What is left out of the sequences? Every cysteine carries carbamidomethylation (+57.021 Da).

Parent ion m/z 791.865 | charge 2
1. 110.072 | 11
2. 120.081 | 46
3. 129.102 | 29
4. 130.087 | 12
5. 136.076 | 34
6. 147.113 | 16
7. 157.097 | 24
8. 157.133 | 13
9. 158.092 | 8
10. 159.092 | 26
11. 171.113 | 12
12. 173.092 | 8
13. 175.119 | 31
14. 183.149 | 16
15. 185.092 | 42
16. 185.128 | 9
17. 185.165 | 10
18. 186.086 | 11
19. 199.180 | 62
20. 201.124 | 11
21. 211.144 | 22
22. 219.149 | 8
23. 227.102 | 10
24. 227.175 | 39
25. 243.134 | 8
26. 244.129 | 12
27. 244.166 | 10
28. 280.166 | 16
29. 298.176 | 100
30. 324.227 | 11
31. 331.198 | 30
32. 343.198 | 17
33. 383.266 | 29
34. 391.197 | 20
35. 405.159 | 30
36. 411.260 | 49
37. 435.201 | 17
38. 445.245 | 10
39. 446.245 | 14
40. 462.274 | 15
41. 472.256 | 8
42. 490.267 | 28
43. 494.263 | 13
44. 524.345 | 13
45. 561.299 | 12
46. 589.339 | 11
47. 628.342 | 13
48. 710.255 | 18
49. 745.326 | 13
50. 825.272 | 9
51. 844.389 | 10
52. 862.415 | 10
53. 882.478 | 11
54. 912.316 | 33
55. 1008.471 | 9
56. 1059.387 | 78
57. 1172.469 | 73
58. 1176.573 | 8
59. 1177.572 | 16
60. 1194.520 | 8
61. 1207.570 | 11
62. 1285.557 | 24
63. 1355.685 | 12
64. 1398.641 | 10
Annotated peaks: 175.12 (y1 +R) | 435.20 (y3 +ME) | 710.26 (y5 +CD) | 912.32 (y7 +SD) | 1059.39 (y8 +F) | 1172.47 (y9 +I) | 1285.56 (y10 +I) | 1398.64 (y11 +L) | 185.09 (b2 +SP) | 298.18 (b3 +L) | 411.26 (b4 +I) | 524.35 (b5 +I) | 158.09 (y1-NH3) | 280.17 (b3-H2O) | 157.10 (a2) | 383.27 (a4) | 183.15 (int PL-CO) | 199.18 (int LI-CO) | 211.14 (int PL) | 227.18 (int LI) | 324.23 (int PLI) | 120.08 (Imm-F)
Candidates, best first:
1. SPLIIFSDCDMER (confidence 0.99)
PTMs: only the fixed ones
Monoisotopic mass: 1581.7167 Da
Cleavages seen: 8 of 12
Observed mass: 1581.715 Da

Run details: The biological source of the sample is Nematostella vectensis. Eggs dejellied with cysteine; lysis in 8 M urea/ammonium bicarbonate, DTT/iodoacetamide, trypsin digestion, C18 StageTip desalting; nanoUHPLC 180-min gradient on 50 cm PepMap C18, Q Exactive Plus, data-dependent top-15 HCD. The digestion used trypsin. The technique used to fragment the peptides was HCD.